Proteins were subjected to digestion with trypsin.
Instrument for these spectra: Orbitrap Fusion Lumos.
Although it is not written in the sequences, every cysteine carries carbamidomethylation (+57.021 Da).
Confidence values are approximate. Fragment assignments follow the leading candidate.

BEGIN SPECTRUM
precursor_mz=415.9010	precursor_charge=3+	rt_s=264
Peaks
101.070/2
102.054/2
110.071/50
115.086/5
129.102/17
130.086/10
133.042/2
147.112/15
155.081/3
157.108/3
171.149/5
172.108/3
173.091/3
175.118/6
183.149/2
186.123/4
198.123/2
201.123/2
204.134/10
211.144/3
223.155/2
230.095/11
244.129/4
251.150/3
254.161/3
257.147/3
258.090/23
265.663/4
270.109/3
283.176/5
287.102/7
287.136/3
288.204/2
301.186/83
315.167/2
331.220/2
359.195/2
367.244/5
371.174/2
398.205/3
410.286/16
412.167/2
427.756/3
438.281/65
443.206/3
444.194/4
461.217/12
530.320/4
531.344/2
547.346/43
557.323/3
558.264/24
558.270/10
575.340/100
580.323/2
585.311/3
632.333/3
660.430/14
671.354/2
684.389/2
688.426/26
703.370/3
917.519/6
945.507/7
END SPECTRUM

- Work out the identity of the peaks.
  147.11 is y1 +K; 204.13 is y2 +G; 301.19 is y3 +P; 461.22 is y4 +C; 558.27 is y5 +P; 671.35 is y6 +L; 254.16 is b2 +RP; 367.24 is b3 +I; 438.28 is b4 +A; 575.34 is b5 +H; 688.43 is b6 +L; 945.51 is b8 +PC; 129.10 is y1-H2O; 130.09 is y1-NH3; 186.12 is y2-H2O; 283.18 is y3-H2O; 443.21 is y4-H2O; 444.19 is y4-NH3; 175.12 is b3-H2O^2; 410.29 is a4; 547.35 is a5; 660.43 is a6; 155.08 is internal-PG; 183.15 is internal-PI-CO; 211.14 is internal-PI; 223.16 is internal-HL-CO; 230.10 is internal-PC-CO; 251.15 is internal-HL; 258.09 is internal-PC; 371.17 is internal-LPC; 412.17 is internal-PCPG; 110.07 is imm(H); 133.04 is imm(C(cam))

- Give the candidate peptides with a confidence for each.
  RPIAHLPCPGK
Probability: 0.99

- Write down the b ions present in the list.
  b2, b3, b4, b5, b6 and b8.

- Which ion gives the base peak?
  m/z 575.340 corresponds to b5, i.e. the first 5 residues (RPIAH), charge 1+.

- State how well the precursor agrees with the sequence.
  By calculation the m/z is 415.9010, which means an error of 0.0 ppm.